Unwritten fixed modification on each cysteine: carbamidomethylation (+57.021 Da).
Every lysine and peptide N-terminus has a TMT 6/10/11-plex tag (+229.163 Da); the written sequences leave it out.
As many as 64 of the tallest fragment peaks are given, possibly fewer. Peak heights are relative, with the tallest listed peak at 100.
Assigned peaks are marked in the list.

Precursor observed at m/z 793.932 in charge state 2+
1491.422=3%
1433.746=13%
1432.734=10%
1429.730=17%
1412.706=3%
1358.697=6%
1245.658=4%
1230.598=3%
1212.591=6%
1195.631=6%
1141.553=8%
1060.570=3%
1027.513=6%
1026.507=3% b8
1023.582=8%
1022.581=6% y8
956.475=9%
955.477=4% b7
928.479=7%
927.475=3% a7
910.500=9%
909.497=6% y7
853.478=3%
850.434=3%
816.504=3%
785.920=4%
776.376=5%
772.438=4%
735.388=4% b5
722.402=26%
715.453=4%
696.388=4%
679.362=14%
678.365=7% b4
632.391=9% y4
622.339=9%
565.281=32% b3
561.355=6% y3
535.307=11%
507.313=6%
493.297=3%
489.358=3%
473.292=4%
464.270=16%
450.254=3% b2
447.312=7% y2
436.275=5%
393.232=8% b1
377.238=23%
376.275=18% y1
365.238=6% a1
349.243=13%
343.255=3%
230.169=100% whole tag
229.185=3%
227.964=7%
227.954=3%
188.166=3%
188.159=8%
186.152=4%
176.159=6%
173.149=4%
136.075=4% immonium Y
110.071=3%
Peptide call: YGDLGGYANAK (confidence 0.99)
PTMs: only the fixed ones; Formula: C66[13C]8H113N15[15N]2O21; Calculated monoisotopic mass: 1585.8506 Da; Intensity explained: 41%; Bond coverage: 9 of 10; Neutral mass: 1585.849 Da; Stretches of unproven order: G6-Y7

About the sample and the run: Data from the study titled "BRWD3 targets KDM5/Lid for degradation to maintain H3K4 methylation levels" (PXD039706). The sample was obtained from Drosophila melanogaster. The study asks how the Cul4-DDB1 substrate receptor BRWD3 controls H3K4 methylation in Drosophila. Anti-HA immunoprecipitates from embryos expressing BRWD3-HA and from Oregon-R control embryos (three biological replicates each) were TMT-labelled, pooled and analysed together to find BRWD3 interactors. Sample details: material: embryos; time: 18-24 h after egg laying; extract: anti-HA immunoprecipitation; mixed conditions: BRWD3-HA IP and Oregon-R control IP, 3 replicates each. The enzyme used for digestion was trypsin. Instrument = Orbitrap Fusion; fragmentation = HCD.